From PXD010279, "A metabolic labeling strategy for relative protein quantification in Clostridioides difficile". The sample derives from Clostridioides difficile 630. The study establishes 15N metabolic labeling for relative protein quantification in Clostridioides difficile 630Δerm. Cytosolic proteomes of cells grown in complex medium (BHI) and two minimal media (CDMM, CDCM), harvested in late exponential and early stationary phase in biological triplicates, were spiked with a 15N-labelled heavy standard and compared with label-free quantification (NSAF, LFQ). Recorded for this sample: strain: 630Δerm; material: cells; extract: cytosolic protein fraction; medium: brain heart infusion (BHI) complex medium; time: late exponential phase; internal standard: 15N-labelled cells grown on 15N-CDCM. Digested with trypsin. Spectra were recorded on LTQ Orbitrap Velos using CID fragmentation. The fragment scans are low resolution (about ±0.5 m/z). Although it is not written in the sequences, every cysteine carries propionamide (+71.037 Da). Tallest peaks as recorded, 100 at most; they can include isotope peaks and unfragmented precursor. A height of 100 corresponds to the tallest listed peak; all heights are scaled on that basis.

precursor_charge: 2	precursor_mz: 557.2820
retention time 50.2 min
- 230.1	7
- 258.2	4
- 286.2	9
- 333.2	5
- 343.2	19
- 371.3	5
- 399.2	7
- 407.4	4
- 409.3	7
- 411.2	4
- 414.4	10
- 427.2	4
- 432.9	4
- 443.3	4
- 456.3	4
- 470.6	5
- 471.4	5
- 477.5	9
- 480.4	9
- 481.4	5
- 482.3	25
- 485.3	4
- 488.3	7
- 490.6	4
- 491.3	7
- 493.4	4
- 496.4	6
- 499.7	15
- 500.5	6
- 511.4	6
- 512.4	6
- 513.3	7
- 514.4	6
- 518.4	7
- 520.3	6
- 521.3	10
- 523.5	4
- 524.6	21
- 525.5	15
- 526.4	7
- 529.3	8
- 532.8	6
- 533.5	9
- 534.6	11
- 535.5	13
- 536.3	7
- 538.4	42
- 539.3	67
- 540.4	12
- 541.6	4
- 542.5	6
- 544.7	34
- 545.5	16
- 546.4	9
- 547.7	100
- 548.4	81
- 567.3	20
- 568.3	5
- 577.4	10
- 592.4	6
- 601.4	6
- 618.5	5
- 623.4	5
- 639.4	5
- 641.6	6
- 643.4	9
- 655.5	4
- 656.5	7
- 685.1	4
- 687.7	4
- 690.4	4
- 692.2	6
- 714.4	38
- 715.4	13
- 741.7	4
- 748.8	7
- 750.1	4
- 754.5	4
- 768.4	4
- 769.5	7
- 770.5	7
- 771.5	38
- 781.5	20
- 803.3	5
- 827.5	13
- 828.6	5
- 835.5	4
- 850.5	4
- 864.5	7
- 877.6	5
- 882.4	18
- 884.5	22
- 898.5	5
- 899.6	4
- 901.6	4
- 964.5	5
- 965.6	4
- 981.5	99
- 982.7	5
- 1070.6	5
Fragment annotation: 333.2 is y3 +TVN, 643.4 is y5 +FY, 771.5 is y6 +K, 884.5 is y7 +I, 230.1 is b2 +ND, 343.2 is b3 +I, 471.4 is b4 +K, 618.5 is b5 +F, 781.5 is b6 +Y, 882.4 is b7 +T, 981.5 is b8 +V, 754.5 is y6-NH3, 601.4 is b5-NH3, 864.5 is b7-H2O, 964.5 is b8-NH3, 548.4 is parent-H2O^2+, 982.7 is b8 iso1
ID: NDIKFYTVN - 0.99
Modified residues: none
Molecular formula: C51H76N12O16
Calculated monoisotopic mass: 1112.5502 Da
Bonds covered: 7 of 8
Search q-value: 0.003
Measured neutral mass: 1112.549 Da
Termini: one end was not made by the enzyme
Order not fixed by the main ion series: N1-D2